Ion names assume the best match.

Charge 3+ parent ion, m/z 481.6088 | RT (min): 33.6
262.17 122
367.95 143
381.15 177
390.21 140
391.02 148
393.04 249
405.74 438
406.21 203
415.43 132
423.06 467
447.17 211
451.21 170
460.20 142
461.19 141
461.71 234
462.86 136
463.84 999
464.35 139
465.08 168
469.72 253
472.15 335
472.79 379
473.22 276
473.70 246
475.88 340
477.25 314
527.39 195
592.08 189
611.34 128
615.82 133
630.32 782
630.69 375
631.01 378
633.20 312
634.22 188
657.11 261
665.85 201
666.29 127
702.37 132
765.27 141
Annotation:
262.17 y2
390.21 y3
477.25 y4
633.20 y6
381.15 y7++
611.34 b5
405.74 b7++
527.39 b10++
460.20 y4-NH3
475.88 precursor-H2O+++
Peptide call: VRELLAQGVSQSR
Estimated probability: 0.99
Modified residues: none
Formula: C60H107N21O20
Mass error: +3.1 ppm
Share of listed intensity explained: 23%
Precursor neutral mass: 1441.805 Da
Order not shown by the fragments: V1-L5, G8-V9, S12-R13

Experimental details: The sample was sourced from Arabidopsis thaliana. Experimental condition: strain: Col-0; material: seedlings; time: 12 days growth; extract: Strep-Tactin affinity purification of TST-AGO1 complexes. Cleaved with trypsin. Fragmentation: CID; instrument: Orbitrap Fusion. Fragments were measured at unit resolution, so match them within 0.5 m/z.